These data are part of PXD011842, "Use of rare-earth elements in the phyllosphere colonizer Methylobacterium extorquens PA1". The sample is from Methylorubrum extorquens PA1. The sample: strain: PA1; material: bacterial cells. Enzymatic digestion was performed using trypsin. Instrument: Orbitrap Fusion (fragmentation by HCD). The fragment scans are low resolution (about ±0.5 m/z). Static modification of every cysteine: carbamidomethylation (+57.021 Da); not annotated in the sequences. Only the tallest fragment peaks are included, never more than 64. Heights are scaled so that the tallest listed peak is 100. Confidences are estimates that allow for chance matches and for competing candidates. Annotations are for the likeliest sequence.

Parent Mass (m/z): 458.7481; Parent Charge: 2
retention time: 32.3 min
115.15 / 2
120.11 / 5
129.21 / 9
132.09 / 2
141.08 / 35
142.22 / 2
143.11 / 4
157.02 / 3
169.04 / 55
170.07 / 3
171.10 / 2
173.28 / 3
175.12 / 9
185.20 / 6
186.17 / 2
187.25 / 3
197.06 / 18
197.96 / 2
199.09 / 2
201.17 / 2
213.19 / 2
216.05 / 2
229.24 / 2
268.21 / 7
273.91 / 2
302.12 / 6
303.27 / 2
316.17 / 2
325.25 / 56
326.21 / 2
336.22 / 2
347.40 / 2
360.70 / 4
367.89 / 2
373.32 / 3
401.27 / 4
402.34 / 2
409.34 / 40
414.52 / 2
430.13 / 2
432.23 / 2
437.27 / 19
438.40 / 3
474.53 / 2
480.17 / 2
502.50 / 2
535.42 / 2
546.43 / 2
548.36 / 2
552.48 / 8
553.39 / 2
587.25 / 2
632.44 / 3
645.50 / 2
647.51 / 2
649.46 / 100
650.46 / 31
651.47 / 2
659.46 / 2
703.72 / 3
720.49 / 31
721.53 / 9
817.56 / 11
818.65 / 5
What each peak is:
175.12	y1+
437.27	y3+
552.48	y4+
649.46	y5+
325.25	y5++
720.49	y6+
817.56	y7+
409.34	y7++
197.06	b2+
268.21	b3+
535.42	y4-NH3+
632.44	y5-NH3+
347.40	b4-H2O+
169.04	a2+
438.40	y3+ isotope
553.39	y4+ isotope
650.46	y5+ isotope
721.53	y6+ isotope
818.65	y7+ isotope
Proposed peptide: VPAPDYVR, secure, 99%
PTMs: none
Molecular formula: C42H65N11O12
Precursor mass error: +0.3 ppm
Cleavages seen: 6 of 7
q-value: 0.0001
Order not shown by the fragments: Y6-V7